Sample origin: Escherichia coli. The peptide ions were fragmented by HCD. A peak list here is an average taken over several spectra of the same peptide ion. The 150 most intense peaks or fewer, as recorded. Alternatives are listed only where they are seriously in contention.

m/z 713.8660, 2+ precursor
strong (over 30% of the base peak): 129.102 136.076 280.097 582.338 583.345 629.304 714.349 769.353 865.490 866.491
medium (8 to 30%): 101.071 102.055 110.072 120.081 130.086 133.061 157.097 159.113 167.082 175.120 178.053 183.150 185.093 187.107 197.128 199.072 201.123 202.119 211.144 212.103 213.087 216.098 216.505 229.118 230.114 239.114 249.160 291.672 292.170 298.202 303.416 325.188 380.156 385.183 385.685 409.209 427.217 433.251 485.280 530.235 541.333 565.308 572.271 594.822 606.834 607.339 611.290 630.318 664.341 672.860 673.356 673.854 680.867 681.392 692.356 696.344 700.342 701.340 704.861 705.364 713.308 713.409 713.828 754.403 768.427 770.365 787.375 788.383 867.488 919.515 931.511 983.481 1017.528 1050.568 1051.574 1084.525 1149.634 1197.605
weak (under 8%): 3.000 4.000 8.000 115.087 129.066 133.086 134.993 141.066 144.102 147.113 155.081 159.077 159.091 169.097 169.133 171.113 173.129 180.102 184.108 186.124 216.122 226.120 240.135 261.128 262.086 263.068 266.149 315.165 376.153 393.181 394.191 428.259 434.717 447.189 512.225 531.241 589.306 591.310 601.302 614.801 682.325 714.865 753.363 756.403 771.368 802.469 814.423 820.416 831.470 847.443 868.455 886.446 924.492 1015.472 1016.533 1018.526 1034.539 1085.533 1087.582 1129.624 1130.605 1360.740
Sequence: QTLTYKLADLM(ox)N
Confidence: 0.99
Other candidates: none
PTMs: oxidation on M11
Monoisotopic mass: 1425.7174 Da
Taxon: Escherichia coli
Stretches of unproven order: Q1-T2, K6-A8
Fragment assignments: 101.07 = a(1) | 133.06 = y(1) | 136.08 = Y immonium | 202.12 = a(2) | 212.10 = b(2)-H2O | 213.09 = b(2)-NH3 | 216.10 = y(2)-CH4SO | 230.11 = b(2) | 262.09 = y(2)-H2O | 263.07 = y(2)-NH3 | 280.10 = y(2) | 325.19 = b(3)-H2O | 376.15 = y(3)-NH3 | 393.18 = y(3) | 427.22 = b(4)-NH3 | 447.19 = int. ADLM(ox) | 565.31 = b(10)-H2O++ | 589.31 = b(5)-H2O | 704.86 = prec-H2O++ | 705.36 = prec-H2O++ M+1 | 820.42 = y(7) | 831.47 = b(7)-NH3 | 919.52 = b(8) | 983.48 = y(8) | 1016.53 = b(9)-H2O | 1017.53 = b(9)-NH3 | 1018.53 = b(9)-NH3 M+1 | 1034.54 = b(9) | 1084.53 = y(9) | 1085.53 = y(9) M+1 | 1129.62 = b(10)-H2O | 1130.61 = b(10)-NH3 | 1197.61 = y(10)